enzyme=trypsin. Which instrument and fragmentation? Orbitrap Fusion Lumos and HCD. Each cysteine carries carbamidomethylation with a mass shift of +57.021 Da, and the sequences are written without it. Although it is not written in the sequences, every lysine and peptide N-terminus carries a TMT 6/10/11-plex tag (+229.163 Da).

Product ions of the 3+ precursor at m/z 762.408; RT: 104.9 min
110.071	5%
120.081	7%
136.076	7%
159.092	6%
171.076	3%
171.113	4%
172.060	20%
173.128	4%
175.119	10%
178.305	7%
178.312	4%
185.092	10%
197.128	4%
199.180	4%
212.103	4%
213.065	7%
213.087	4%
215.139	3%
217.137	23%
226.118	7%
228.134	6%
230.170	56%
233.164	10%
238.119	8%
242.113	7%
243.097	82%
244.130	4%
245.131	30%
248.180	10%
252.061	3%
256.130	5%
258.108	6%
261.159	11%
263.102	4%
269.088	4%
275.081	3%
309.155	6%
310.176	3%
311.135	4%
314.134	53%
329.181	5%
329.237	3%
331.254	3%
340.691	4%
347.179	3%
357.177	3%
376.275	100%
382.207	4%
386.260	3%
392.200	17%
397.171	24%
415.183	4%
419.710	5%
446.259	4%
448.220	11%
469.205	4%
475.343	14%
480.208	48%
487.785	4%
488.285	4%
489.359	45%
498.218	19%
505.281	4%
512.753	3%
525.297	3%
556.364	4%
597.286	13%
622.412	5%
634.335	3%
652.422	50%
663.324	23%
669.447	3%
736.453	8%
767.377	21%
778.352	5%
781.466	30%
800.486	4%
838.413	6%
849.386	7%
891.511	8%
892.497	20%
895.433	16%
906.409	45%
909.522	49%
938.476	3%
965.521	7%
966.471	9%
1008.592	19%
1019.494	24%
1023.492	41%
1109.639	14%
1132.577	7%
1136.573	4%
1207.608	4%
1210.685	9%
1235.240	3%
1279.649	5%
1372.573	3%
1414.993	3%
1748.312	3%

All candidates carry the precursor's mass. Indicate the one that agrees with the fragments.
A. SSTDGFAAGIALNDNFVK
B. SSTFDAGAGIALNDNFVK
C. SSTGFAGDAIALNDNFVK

Option B. Matching the b and y ions to the spectrum gives 11 for A, 13 for B and 9 for C.

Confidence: 99%
Peak annotations: {"120.08": "immonium F", "230.17": "tag ion", "376.28": "y1", "475.34": "y2", "505.28": "b3", "622.41": "y3", "634.34": "b4-H2O", "736.45": "y4", "767.38": "b5", "838.41": "b6", "895.43": "b7", "938.48": "a8", "965.52": "y6", "966.47": "b8", "1023.49": "b9", "1136.57": "b10", "1207.61": "b11"}